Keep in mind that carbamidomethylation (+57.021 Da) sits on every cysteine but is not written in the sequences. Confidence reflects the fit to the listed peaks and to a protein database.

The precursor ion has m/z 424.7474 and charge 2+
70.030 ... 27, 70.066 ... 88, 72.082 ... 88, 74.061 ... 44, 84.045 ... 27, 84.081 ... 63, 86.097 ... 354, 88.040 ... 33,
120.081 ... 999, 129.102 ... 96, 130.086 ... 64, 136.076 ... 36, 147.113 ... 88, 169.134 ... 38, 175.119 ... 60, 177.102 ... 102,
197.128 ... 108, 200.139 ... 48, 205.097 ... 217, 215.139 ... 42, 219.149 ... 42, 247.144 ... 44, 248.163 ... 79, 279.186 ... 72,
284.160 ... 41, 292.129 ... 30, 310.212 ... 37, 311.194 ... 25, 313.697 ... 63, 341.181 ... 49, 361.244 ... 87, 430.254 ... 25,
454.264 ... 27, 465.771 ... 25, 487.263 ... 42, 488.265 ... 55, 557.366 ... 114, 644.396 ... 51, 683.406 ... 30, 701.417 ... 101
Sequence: FGSPVITK, probability 99%
PTMs: none
Calculated monoisotopic mass: 847.4804 Da
Explained intensity: 86%
Backbone bonds with an ion: 6 of 7
Order not shown by the fragments: P4-V5
Assigned peaks:
- 70.066: Imm-P
- 72.082: Imm-V
- 74.061: Imm-T
- 84.081: Imm-K-17
- 86.097: Imm-L/I
- 120.081: Imm-F
- 129.102: y1-18
- 130.086: y1-17
- 147.113: y1
- 169.134: int. PV-28
- 177.102: a2
- 197.128: int. PV
- 205.097: b2
- 215.139: int. IT
- 248.163: y2
- 279.186: y5^2
- 284.160: int. SPV
- 292.129: b3
- 310.212: int. PVI
- 313.697: y6-18^2
- 341.181: int. GSPV
- 361.244: y3
- 557.366: y5
- 644.396: y6
- 683.406: y7-18
- 701.417: y7

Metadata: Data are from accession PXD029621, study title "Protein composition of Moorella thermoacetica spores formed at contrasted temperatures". The sample comes from Moorella thermoacetica ATCC 39073. Sample conditions: strain: ATCC 39073; material: spores; treatment: sporulation at 55 °C; medium: meat liver agar; extract: total spore protein extract. Digest: trypsin. MS2 spectra: HCD, acquired on Exactive Plus.